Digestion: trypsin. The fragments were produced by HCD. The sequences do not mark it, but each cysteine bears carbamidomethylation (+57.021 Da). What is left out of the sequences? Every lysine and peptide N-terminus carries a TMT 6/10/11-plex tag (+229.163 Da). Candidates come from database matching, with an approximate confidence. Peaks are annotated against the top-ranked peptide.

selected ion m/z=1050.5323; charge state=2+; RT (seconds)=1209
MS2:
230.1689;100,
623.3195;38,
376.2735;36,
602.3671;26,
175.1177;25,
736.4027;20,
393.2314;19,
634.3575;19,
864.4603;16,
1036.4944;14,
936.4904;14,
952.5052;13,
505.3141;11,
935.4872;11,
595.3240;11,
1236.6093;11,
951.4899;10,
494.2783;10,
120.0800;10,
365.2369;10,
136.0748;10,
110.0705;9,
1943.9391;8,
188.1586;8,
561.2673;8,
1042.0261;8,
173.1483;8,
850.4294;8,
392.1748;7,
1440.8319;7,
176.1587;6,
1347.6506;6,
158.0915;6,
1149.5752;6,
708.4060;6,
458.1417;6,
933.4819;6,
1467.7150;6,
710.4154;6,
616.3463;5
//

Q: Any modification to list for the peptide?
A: Negative.

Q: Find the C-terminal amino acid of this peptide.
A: Lysine, i.e. K.

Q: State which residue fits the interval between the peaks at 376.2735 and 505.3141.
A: Delta = 129.0406; match: glutamate (E) (residue mass 129.0426).

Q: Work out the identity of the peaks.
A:
  376.27 y1
  505.31 y2
  634.36 y3
  850.43 y5
  1036.49 y7
  1149.58 y8
  1236.61 y9
  393.23 b1
  494.28 b2
  623.32 b3
  736.40 b4
  864.46 b5
  951.49 b6
  616.35 y3-H2O
  933.48 b6-H2O
  365.24 a1
  595.32 a3
  708.41 a4
  1042.03 prec-NH3²⁺
  136.07 Imm-Y
  230.17 cleaved tag

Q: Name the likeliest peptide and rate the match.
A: YTELQSLGETDEEK
Confidence in the match: 0.99

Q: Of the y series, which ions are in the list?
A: y1, y2, y3, y5, y7, y8 and y9.

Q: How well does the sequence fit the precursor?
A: theoretical_mz=1050.5411; error=-8.3 ppm.

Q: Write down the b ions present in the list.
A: b1, b2, b3, b4, b5 and b6.